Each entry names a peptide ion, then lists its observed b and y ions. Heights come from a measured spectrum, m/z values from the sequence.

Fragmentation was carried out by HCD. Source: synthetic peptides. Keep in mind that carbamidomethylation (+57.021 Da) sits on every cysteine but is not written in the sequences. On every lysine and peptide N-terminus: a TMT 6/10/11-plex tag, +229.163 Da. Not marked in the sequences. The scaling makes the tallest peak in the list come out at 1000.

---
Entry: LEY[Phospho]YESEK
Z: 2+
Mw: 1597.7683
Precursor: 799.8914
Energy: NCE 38
ms2:
  343.254: 780  # b1+
  376.276: 1000  # y1+
  472.297: 920  # b2+
  505.318: 290  # y2+
  592.350: 640  # y3+
  715.327: 350  # b3+
  721.393: 280  # y4+
  878.390: 200  # b4+
  884.456: 200  # y5+
  1007.432: 250  # b5+
  1094.464: 50  # b6+
  1127.486: 120  # y6+
  1223.507: 100  # b7+
  1256.529: 80  # y7+

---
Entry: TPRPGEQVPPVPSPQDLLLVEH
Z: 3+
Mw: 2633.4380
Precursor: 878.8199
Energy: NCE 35
ms2:
  156.077: 450  # y1+
  285.119: 170  # y2+
  331.218: 50  # b1+
  384.188: 120  # y3+
  434.248: 80  # b6++
  497.272: 90  # y4+
  498.277: 270  # b7++
  532.293: 60  # y9++
  547.811: 310  # b8++
  584.372: 20  # b3+
  596.338: 350  # b9++
  610.356: 50  # y5+
  624.335: 30  # y11++
  644.864: 110  # b10++
  694.398: 1000  # b11++
  723.440: 50  # y6+
  742.925: 20  # b12++
  770.922: 100  # y14++
  786.441: 430  # b13++
  820.456: 10  # y15++
  838.467: 30  # y7+
  867.489: 50  # b6+
  898.996: 40  # b15++
  956.510: 500  # b16++
  966.525: 10  # y8+
  995.547: 130  # b7+
  1013.052: 260  # b17++
  1063.578: 70  # y9+
  1069.594: 210  # b18++
  1094.616: 340  # b8+
  1126.136: 80  # b19++
  1150.610: 20  # y10+
  1175.670: 30  # b20++
  1240.192: 20  # b21++
  1247.663: 140  # y11+
  1288.721: 10  # b10+
  1346.731: 10  # y12+
  1387.790: 210  # b11+
  1443.784: 20  # y13+
  1540.837: 50  # y14+
  1571.874: 30  # b13+

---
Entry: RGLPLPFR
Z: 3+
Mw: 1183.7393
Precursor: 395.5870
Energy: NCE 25
ms2:
  175.119: 490  # y1+
  193.639: 120  # b1++
  210.124: 130  # y3++
  222.150: 200  # b2++
  278.692: 260  # b3++
  315.192: 110  # y5++
  322.187: 40  # y2+
  327.218: 270  # b4++
  383.760: 910  # b5++
  419.240: 1000  # y3+
  432.287: 310  # b6++
  443.293: 10  # b2+
  505.821: 340  # b7++
  532.324: 110  # y4+
  556.377: 60  # b3+
  629.377: 340  # y5+
  653.430: 10  # b4+
  742.461: 60  # y6+
  766.514: 90  # b5+
  799.482: 40  # y7+

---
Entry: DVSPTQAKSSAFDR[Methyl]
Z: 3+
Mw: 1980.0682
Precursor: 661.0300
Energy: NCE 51
ms2:
  189.135: 810  # y1+
  304.162: 30  # y2+
  345.197: 1000  # b1+
  444.266: 240  # b2+
  451.230: 20  # y3+
  522.267: 30  # y4+
  531.298: 280  # b3+
  609.299: 20  # y5+
  628.350: 10  # b4+
  696.331: 40  # y6+
  729.398: 30  # b5+
  857.457: 30  # b6+
  928.494: 20  # b7+

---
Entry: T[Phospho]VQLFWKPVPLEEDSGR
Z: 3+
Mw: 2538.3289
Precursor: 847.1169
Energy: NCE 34
ms2:
  175.119: 120  # y1+
  232.140: 40  # y2+
  319.172: 1000  # y3+
  411.184: 300  # b1+
  434.199: 130  # y4+
  451.714: 30  # y8++
  510.253: 70  # b2+
  563.242: 130  # y5+
  638.311: 90  # b3+
  692.285: 60  # y6+
  721.404: 440  # b7++
  728.404: 180  # y11++
  751.395: 80  # b4+
  769.930: 30  # b8++
  819.465: 360  # b9++
  894.978: 100  # y13++
  898.464: 70  # b5+
  902.421: 470  # y8+
  951.520: 50  # y14++
  1001.490: 30  # y9+
  1015.549: 70  # y15++
  1065.083: 60  # y16++
  1098.543: 750  # y10+
  1455.800: 30  # y11+
  1538.854: 40  # b8+

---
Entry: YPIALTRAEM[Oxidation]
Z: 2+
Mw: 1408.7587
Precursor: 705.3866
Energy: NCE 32
ms2:
  166.053: 90  # y1+
  295.096: 20  # y2+
  366.133: 20  # y3+
  393.234: 1000  # b1+
  490.286: 30  # b2+
  522.824: 140  # b7++
  558.342: 30  # b8++
  603.370: 110  # b3+
  622.864: 490  # b9++
  623.282: 20  # y5+
  674.407: 230  # b4+
  736.366: 40  # y6+
  787.492: 170  # b5+
  807.403: 80  # y7+
  888.539: 70  # b6+
  920.487: 40  # y8+
  1017.540: 750  # y9+
  1244.720: 20  # b9+

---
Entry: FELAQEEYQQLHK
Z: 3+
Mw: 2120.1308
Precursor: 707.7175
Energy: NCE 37
ms2:
  257.171: 390  # y2++
  313.713: 60  # y3++
  376.276: 750  # y1+
  377.742: 20  # y4++
  441.772: 20  # y5++
  506.281: 310  # b2+
  513.335: 1000  # y2+
  523.303: 60  # y6++
  587.825: 10  # y7++
  619.365: 500  # b3+
  626.419: 380  # y3+
  652.346: 10  # y8++
  690.402: 610  # b4+
  751.894: 10  # y10++
  754.477: 180  # y4+
  808.436: 10  # y11++
  818.461: 450  # b5+
  882.536: 80  # y5+
  947.504: 400  # b6+
  1045.599: 70  # y6+
  1076.546: 690  # b7+
  1174.642: 20  # y7+
  1239.609: 190  # b8+
  1303.684: 20  # y8+
  1367.668: 90  # b9+
  1495.727: 40  # b10+
  1608.811: 20  # b11+

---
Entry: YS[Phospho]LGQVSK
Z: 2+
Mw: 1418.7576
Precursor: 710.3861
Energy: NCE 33
ms2:
  376.276: 810  # y1+
  393.234: 1000  # b1+
  463.308: 960  # y2+
  560.232: 170  # b2+
  562.376: 600  # y3+
  690.435: 270  # y4+
  747.456: 860  # y5+
  858.396: 100  # b5+
  860.540: 650  # y6+
  957.464: 100  # b6+
  1027.539: 90  # y7+

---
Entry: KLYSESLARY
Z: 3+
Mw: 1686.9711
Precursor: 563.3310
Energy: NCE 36
ms2:
  182.081: 90  # y1+
  294.218: 260  # b1++
  338.182: 20  # y2+
  350.760: 180  # b2++
  409.219: 50  # y3+
  432.291: 250  # b3++
  475.807: 150  # b4++
  522.303: 60  # y4+
  540.329: 570  # b5++
  583.845: 1000  # b6++
  587.428: 40  # b1+
  609.336: 230  # y5+
  640.387: 420  # b7++
  675.905: 350  # b8++
  700.512: 30  # b2+
  738.378: 120  # y6+
  825.410: 410  # y7+
  988.473: 240  # y8+
  1101.557: 290  # y9+
  1166.682: 70  # b6+

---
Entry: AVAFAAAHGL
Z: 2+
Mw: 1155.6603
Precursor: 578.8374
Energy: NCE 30
ms2:
  301.207: 40  # b1+
  326.182: 500  # y3+
  397.219: 80  # y4+
  400.276: 60  # b2+
  468.257: 30  # y5+
  484.779: 460  # b8++
  513.290: 450  # b9++
  539.294: 10  # y6+
  618.381: 120  # b4+
  689.418: 240  # b5+
  757.399: 10  # y8+
  760.456: 470  # b6+
  831.493: 1000  # b7+

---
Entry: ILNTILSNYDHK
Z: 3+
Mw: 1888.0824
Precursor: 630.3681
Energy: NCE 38
ms2:
  257.171: 350  # y2++
  314.684: 120  # y3++
  343.254: 180  # b1+
  376.276: 540  # y1+
  396.216: 100  # y4++
  453.238: 80  # y5++
  456.338: 170  # b2+
  496.754: 130  # y6++
  513.335: 770  # y2+
  553.296: 60  # y7++
  570.381: 340  # b3+
  628.362: 290  # y3+
  671.429: 1000  # b4+
  784.513: 470  # b5+
  791.425: 130  # y4+
  897.597: 140  # b6+
  905.468: 90  # y5+
  984.629: 70  # b7+
  992.500: 180  # y6+
  1098.672: 50  # b8+
  1105.584: 90  # y7+
  1261.735: 10  # b9+
  1376.762: 30  # b10+